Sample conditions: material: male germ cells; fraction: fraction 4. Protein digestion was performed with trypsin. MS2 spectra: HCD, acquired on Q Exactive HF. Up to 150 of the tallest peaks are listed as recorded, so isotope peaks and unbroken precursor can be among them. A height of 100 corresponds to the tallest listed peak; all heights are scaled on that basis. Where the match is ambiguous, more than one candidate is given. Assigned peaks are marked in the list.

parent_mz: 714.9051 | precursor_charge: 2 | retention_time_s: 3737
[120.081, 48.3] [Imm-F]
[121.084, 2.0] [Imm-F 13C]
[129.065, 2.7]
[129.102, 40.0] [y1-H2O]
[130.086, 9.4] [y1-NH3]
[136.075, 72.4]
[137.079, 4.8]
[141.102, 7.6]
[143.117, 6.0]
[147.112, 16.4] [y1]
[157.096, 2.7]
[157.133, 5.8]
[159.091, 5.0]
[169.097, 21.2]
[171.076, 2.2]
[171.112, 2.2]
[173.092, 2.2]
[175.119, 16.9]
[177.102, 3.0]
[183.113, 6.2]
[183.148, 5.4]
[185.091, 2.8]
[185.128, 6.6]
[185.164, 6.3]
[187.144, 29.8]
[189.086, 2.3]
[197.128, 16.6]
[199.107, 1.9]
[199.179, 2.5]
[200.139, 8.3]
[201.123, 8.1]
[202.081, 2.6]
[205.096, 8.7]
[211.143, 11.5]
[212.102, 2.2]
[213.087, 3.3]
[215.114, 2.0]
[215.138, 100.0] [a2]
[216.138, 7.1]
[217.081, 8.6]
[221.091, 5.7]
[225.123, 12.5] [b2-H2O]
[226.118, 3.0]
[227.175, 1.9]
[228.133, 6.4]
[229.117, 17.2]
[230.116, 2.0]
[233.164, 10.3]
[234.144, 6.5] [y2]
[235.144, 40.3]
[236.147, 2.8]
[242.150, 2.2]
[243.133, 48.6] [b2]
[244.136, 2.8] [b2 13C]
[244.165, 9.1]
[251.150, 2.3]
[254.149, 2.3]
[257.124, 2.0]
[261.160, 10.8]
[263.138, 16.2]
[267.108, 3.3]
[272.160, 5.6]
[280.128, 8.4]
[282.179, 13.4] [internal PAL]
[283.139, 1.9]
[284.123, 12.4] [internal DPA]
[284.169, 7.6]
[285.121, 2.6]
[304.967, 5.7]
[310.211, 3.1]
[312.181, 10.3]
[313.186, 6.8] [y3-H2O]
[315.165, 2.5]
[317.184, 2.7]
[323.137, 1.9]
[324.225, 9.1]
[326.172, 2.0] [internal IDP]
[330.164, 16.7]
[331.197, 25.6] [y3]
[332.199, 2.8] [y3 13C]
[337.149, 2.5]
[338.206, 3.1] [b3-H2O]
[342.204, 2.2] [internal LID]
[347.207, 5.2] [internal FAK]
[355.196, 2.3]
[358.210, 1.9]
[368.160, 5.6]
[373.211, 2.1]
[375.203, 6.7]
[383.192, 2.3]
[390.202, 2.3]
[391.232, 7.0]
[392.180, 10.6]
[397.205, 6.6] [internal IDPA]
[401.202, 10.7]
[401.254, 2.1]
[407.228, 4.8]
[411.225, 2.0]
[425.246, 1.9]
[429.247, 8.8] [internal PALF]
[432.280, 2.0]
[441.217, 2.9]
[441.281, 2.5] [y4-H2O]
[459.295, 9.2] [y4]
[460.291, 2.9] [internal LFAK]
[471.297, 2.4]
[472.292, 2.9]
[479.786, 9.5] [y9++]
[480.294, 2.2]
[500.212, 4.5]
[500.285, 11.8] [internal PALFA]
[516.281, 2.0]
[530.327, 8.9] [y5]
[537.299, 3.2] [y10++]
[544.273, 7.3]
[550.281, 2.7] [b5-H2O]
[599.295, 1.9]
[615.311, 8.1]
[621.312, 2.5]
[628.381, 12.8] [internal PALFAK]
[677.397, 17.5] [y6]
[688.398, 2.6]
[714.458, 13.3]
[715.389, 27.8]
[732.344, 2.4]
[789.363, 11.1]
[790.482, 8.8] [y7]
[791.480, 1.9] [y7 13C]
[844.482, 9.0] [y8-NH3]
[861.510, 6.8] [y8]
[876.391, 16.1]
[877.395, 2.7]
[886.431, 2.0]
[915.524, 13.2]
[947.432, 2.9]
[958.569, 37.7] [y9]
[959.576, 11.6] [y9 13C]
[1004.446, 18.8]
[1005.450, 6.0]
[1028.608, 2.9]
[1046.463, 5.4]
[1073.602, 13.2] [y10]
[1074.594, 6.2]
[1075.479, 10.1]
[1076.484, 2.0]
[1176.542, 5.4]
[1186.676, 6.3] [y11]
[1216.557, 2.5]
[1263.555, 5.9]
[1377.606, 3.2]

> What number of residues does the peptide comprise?
It contains 13 residues.

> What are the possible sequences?
ELIDPALFAKPSK
Conf.: 0.99
Further peaks fit a co-eluting peptide: YVELFLNSTAGASGGAYEHR (3+), giving y1 175.119, b2 263.138, b3 392.180, y3 441.217, y6 732.344, y7 789.363, y8 876.391, y9 947.432, y10 1004.446, y12 1176.542, y14 1377.606